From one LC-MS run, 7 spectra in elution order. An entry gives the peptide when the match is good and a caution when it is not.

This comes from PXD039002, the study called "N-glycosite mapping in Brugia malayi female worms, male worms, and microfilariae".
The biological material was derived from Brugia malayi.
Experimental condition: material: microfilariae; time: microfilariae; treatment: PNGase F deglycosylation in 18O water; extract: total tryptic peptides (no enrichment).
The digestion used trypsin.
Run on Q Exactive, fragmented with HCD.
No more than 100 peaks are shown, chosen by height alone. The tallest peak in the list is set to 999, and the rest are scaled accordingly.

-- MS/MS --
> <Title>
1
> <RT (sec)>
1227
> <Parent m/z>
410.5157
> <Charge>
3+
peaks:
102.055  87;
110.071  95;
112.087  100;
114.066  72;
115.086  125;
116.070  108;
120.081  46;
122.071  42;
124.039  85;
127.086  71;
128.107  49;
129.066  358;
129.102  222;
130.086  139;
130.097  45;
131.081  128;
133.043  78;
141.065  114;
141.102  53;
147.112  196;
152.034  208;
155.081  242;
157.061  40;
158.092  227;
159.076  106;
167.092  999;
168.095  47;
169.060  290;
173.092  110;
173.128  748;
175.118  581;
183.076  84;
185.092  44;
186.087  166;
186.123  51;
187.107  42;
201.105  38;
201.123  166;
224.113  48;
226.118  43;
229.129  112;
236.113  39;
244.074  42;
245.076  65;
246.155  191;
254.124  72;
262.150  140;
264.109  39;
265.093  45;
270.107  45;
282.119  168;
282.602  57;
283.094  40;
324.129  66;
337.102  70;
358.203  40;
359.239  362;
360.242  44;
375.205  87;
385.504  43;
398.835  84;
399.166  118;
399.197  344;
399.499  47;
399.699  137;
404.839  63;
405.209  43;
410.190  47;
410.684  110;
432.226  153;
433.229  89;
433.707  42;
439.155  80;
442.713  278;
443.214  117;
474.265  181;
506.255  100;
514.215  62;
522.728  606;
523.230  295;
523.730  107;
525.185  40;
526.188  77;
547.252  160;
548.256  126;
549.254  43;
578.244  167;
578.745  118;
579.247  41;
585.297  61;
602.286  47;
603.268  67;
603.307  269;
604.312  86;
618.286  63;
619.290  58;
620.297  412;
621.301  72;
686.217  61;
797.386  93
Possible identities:
1. GQC[Carbamidomethyl]SH[Carbamidomethyl]EDIAR (75%)
Neutral mass: 1228.525 Da
Assigned peaks: immonium E (102.055), immonium H (110.071), immonium R-NH3 (112.087), immonium C(cam) (133.043), a2+ (158.092), b2-NH3+ (169.060), y1+ (175.118), b2+ (186.087), y2-NH3+ (229.129), y2+ (246.155), y3+ (359.239), y3+ iso1 (360.242), y6++ (399.197), y6++ iso1 (399.699), precursor-NH3+++ (404.839), y7-H2O++ (433.707), int. H[Carbamidomethyl]ED (439.155), y7++ (442.713), y7++ iso1 (443.214), y4+ (474.265), y8-NH3++ (514.215), y8++ (522.728), y8++ iso1 (523.230), y8++ iso2 (523.730), int. SH[Carbamidomethyl]ED (526.188), y9-NH3++ (578.244), y9-NH3++ iso1 (578.745), y9-NH3++ iso2 (579.247), y5-H2O+ (585.297), y5+ (603.307), y5+ iso1 (604.312), y6+ (797.386)

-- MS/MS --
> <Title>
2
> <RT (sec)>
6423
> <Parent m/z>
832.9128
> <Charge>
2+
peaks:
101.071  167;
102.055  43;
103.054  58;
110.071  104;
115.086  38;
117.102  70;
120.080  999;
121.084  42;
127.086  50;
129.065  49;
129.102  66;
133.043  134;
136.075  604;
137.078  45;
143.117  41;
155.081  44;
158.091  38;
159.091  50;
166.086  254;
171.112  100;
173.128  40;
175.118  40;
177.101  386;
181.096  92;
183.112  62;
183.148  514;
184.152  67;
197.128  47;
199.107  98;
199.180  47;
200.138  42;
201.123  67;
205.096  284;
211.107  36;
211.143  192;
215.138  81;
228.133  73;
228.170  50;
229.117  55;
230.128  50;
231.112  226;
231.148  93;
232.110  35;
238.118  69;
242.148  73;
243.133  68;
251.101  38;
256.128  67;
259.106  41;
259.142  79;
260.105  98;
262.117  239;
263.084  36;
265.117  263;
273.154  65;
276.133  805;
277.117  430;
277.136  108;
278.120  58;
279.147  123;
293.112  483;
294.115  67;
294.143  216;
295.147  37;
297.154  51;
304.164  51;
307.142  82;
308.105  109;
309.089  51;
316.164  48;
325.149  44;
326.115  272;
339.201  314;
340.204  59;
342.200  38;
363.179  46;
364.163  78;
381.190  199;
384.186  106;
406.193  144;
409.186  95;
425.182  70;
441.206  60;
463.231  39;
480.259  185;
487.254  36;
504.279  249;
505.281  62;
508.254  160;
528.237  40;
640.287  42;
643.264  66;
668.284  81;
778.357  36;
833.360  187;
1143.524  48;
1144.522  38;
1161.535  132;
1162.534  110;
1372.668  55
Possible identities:
1. YELLDSGPTGQPIQF (80%)
Neutral mass: 1663.811 Da
Assigned peaks: immonium Q (101.071), immonium E (102.055), immonium F (120.080), immonium F iso1 (121.084), immonium Y (136.075), immonium Y iso1 (137.078), y1+ (166.086), int. GPT-H2O (238.118), int. GPT (256.128), a2+ (265.117), y2-H2O+ (276.133), y2-NH3+ (277.117), y2-H2O+ iso1 (277.136), y2-NH3+ iso1 (278.120), b2+ (293.112), b2+ iso1 (294.115), y2+ (294.143), y2+ iso1 (295.147), int. QPI (339.201), int. QPI iso1 (340.204), int. LLD (342.200), int. PTGQ (384.186), b3+ (406.193), y4-NH3+ (487.254), y4+ (504.279), y4+ iso1 (505.281), b7+ (778.357), b11-H2O+ (1143.524), b11-H2O+ iso1 (1144.522), b11+ (1161.535), b11+ iso1 (1162.534)

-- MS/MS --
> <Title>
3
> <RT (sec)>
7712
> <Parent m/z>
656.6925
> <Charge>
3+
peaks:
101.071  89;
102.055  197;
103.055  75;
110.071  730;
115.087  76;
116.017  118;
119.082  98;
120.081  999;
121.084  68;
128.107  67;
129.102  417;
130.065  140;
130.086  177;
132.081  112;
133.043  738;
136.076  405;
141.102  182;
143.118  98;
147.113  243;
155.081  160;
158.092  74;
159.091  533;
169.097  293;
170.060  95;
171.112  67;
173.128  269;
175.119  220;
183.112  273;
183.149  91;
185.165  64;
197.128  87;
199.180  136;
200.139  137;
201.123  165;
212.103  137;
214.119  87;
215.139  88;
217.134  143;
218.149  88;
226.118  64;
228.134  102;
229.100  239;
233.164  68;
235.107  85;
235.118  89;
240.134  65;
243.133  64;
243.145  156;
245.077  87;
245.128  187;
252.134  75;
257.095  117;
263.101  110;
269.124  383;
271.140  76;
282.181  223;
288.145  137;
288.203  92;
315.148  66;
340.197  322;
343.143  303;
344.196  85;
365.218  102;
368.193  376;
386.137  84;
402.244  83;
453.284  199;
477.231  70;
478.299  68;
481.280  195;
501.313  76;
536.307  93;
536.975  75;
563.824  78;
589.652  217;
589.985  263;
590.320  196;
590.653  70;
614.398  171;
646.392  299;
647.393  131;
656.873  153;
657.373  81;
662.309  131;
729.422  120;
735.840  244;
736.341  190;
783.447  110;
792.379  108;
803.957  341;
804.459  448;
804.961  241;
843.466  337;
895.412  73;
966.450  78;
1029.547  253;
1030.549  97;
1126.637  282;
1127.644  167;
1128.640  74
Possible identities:
1. VTC[Carbamidomethyl]PGGGVLPFVHPALFAK as its M+1 isotope (99%)
Elemental formula: C93H143N23O22S; Explained intensity: 53%; Neutral mass: 1967.056 Da (M+1 peak)
Assigned peaks: immonium H (110.071), immonium F (120.081), immonium F iso1 (121.084), y1-H2O+ (129.102), y1-NH3+ (130.086), immonium C(cam) (133.043), y1+ (147.113), a2+ (173.128), y3++ (183.112), y2-H2O+ (200.139), b2+ (201.123), int. PGG (212.103), int. GGV (214.119), y2+ (218.149), int. PGGG (269.124), int. GGGV (271.140), int. PAL (282.181), b3-H2O+ (343.143), int. PFV (344.196), y3+ (365.218), int. PGGGV (368.193), y4+ (478.299), int. PGGGVL (481.280), y16+++ (536.307), y10++ (563.824), y17+++ (589.652), y17+++ iso1 (589.985), y17+++ iso2 (590.320), y17+++ iso3 (590.653), y6+ (646.392), y6+ iso1 (647.393), y7+ (783.447), y16++ (803.957), y16++ iso1 (804.459), y16++ iso2 (804.961), y10+ (1126.637), y10+ iso1 (1127.644), y10+ iso2 (1128.640)

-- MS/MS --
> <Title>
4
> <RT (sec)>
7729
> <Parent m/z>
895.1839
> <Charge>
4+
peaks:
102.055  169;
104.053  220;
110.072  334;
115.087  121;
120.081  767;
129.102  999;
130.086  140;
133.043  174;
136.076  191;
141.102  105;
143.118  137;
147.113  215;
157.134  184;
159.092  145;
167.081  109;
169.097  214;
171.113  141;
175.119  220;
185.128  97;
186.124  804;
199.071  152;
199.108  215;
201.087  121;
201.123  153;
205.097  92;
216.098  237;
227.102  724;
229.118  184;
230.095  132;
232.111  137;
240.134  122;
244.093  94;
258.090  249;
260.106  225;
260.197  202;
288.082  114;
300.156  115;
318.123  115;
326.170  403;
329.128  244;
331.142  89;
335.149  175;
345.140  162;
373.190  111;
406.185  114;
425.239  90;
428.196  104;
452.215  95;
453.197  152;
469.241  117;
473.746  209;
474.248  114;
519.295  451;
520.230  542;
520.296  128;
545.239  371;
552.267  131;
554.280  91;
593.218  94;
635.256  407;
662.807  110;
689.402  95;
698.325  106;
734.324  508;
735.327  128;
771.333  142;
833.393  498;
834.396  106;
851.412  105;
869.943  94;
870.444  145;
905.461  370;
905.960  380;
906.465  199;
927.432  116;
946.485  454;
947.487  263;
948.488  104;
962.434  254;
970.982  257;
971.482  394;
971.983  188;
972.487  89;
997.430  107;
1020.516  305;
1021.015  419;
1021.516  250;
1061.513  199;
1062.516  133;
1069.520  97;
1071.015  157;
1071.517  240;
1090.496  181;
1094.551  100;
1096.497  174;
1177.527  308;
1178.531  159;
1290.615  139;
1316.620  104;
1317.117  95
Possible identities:
1. ALGKPESYVSIHVN[Deamidated]GGQAMVFGGSEDPC[Carbamidomethyl]AVC[Carbamidomethyl]VLK (75%)
Neutral mass: 3576.706 Da
Assigned peaks: immonium E (102.055), immonium M (104.053), immonium H (110.072), immonium F (120.081), y1-H2O+ (129.102), y1-NH3+ (130.086), immonium C(cam) (133.043), immonium Y (136.076), y1+ (147.113), a2+ (157.134), b2+ (185.128), y2+ (260.197), int. PC[Carbamidomethyl]A (329.128), int. QAM (331.142), int. C[Carbamidomethyl]VL (373.190), int. PC[Carbamidomethyl]AV (428.196), y8++ (473.746), y8++ iso1 (474.248), y4+ (519.295), y4+ iso1 (520.296), y6+ (689.402), b17++ (869.943), b17++ iso1 (870.444), b18++ (905.461), b18++ iso1 (905.960), b18++ iso2 (906.465), y8+ (946.485), y8+ iso1 (947.487), y8+ iso2 (948.488), b19++ (970.982), b19++ iso1 (971.482), b19++ iso2 (971.983), b19++ iso3 (972.487), b20++ (1020.516), b20++ iso1 (1021.015), b20++ iso2 (1021.516), y9+ (1061.513), y9+ iso1 (1062.516), b26++ (1316.620), b26++ iso1 (1317.117)

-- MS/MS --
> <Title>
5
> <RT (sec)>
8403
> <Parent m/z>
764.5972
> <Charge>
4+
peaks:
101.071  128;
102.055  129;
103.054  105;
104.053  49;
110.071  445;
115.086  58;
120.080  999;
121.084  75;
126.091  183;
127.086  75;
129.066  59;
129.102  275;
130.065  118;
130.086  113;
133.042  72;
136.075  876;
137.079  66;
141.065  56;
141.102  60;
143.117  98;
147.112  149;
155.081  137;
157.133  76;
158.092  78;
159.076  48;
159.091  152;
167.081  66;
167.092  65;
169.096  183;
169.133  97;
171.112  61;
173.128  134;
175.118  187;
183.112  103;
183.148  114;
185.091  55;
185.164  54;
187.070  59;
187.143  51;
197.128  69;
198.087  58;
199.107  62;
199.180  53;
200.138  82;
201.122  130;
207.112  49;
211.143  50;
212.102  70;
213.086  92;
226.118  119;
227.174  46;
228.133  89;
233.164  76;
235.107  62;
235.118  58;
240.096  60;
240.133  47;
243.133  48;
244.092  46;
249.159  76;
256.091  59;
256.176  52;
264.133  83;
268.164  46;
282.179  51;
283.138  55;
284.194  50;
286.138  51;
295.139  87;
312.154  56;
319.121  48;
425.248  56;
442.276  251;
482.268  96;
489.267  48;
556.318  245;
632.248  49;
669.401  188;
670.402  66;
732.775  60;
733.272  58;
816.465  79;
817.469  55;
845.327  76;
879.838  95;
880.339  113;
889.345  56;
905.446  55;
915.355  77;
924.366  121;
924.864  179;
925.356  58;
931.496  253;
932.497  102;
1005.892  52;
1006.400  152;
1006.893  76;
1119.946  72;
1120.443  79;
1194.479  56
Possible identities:
1. KSDGEDYEGHC[Carbamidomethyl]WPGASAYLDFLNPAVR as its M+1 isotope (90%)
Elemental formula: C135H192N36O44S; Explained intensity: 64%; Species: Brugia malayi; Neutral mass: 3054.360 Da (M+1 peak)
Assigned peaks: int. GA-CO (101.071), immonium E (102.055), immonium H (110.071), immonium F (120.080), immonium F iso1 (121.084), int. PG-CO (127.086), int. GA (129.066), immonium C(cam) (133.042), immonium Y (136.075), immonium Y iso1 (137.079), int. AS-H2O (141.065), int. PA-CO (141.102), int. AV-CO (143.117), int. PG (155.081), y1-NH3+ (158.092), int. AS (159.076), immonium W (159.091), int. PA (169.096), int. AV (171.112), y1+ (175.118), int. GE (187.070), b2-NH3+ (199.107), int. LN-CO (200.138), int. AY-CO (207.112), int. NP (212.102), int. PGA (226.118), int. LN (228.133), int. AY (235.107), y2-H2O+ (256.176), int. PAV (268.164), int. NPA (283.138), y4-NH3+ (425.248), y4+ (442.276), int. LDFL (489.267), y5+ (556.318), b6+ (632.248), y6+ (669.401), y6+ iso1 (670.402), b12++ (732.775), b12++ iso1 (733.272), y7+ (816.465), y7+ iso1 (817.469), b15++ (845.327), b16-H2O++ (879.838), b16-NH3++ (880.339), b17-H2O++ (915.355), y8+ (931.496), y8+ iso1 (932.497), b18++ (1005.892), b18++ iso1 (1006.400), b18++ iso2 (1006.893), b20++ (1119.946), b20++ iso1 (1120.443)

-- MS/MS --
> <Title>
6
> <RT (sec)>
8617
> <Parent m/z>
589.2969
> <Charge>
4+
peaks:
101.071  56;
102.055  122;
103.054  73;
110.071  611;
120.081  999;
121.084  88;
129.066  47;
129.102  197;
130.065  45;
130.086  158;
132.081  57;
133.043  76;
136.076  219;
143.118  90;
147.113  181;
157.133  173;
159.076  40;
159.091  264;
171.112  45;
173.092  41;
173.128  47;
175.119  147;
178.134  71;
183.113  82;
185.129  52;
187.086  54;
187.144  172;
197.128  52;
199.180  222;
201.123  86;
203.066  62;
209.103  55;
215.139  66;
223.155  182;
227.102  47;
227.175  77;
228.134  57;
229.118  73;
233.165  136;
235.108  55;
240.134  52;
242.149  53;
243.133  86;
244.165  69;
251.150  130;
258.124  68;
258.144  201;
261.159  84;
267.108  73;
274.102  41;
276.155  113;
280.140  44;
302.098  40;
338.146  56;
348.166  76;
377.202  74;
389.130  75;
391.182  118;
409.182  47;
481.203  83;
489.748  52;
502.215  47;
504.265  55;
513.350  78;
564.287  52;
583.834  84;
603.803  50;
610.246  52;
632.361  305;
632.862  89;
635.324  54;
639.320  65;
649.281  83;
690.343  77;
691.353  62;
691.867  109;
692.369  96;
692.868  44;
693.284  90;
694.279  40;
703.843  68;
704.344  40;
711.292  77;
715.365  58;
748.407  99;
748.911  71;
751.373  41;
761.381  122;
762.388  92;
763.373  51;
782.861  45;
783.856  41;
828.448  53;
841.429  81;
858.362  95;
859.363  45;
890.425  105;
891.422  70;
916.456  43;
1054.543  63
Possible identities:
1. HIDDETFLIAAHEVANTVTEK as its M+1 isotope (99%)
Elemental formula: C103H161N27O36; Explained intensity: 43%; Species: Brugia malayi; Neutral mass: 2353.158 Da (M+1 peak)
Assigned peaks: immonium E (102.055), immonium H (110.071), immonium F (120.081), immonium F iso1 (121.084), y1-H2O+ (129.102), y1-NH3+ (130.086), y1+ (147.113), a2+ (223.155), b2+ (251.150), y2-H2O+ (258.144), y2+ (276.155), int. AAH (280.140), int. AHE (338.146), b3-H2O+ (348.166), y3+ (377.202), int. AAHE (409.182), b4+ (481.203), y10++ (564.287), b5+ (610.246), y12++ (635.324), y13++ (691.867), y13++ iso1 (692.369), y13++ iso2 (692.868), b6-H2O+ (693.284), b6+ (711.292), y14++ (748.407), y14++ iso1 (748.911), b7+ (858.362), b7+ iso1 (859.363)

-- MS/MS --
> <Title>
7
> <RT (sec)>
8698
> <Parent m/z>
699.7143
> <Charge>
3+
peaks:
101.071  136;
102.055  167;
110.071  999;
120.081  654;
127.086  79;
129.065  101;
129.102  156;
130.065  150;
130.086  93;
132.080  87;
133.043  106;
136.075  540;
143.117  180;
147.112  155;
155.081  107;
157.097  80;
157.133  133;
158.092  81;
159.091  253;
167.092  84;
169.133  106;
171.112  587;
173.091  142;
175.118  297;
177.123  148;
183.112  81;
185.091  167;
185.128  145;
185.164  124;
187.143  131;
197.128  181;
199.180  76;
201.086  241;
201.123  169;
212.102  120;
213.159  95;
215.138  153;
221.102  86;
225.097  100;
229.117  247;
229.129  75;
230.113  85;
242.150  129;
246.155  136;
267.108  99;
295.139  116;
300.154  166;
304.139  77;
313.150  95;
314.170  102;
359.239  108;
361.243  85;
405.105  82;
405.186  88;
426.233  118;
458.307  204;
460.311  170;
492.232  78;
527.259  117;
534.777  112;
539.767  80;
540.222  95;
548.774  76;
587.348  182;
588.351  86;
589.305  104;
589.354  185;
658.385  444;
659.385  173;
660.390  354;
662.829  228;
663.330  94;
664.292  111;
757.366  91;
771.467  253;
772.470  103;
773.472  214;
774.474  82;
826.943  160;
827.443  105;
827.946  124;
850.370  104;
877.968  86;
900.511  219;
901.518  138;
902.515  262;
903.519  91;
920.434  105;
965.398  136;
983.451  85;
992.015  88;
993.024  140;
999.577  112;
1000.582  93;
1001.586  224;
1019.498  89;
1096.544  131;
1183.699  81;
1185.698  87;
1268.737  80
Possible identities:
1. IGATTPSHM[Oxidation]ALVEIAEVLAR as its M+2 isotope (65%)
2. IGATTP[Oxidation]SHMALVEIAEVLAR as its M+2 isotope (25%)
3. IGATTPSH[Oxidation]MALVEIAEVLAR as its M+2 isotope (10%)
Species: Brugia malayi; Neutral mass: 2096.121 Da (M+2 peak)
Assigned peaks for the first candidate: immonium E (102.055), immonium H (110.071), a2+ (143.117), y1-NH3+ (158.092), b2+ (171.112), y1+ (175.118), int. GAT-H2O (212.102), y2-NH3+ (229.129), int. GAT (230.113), b3+ (242.150), y2+ (246.155), int. TTP (300.154), int. EIA (314.170), y3+ (359.239), b5-H2O+ (426.233), y4+ (458.307), b10++ (492.232), b11-H2O++ (539.767), int. PSHM[Oxidation]A (540.222), b11++ (548.774), y5+ (587.348), y5+ iso1 (588.351), b12-H2O++ (589.305), y5+ iso2 (589.354), y6+ (658.385), y6+ iso1 (659.385), y6+ iso2 (660.390), b13++ (662.829), b13++ iso1 (663.330), y7+ (771.467), y7+ iso1 (772.470), y7+ iso2 (773.472), y7+ iso3 (774.474), y8+ (900.511), y8+ iso1 (901.518), y8+ iso2 (902.515), y8+ iso3 (903.519), b10+ (983.451), y9+ (999.577), y9+ iso1 (1000.582), y9+ iso2 (1001.586), b11+ (1096.544), y11+ (1183.699)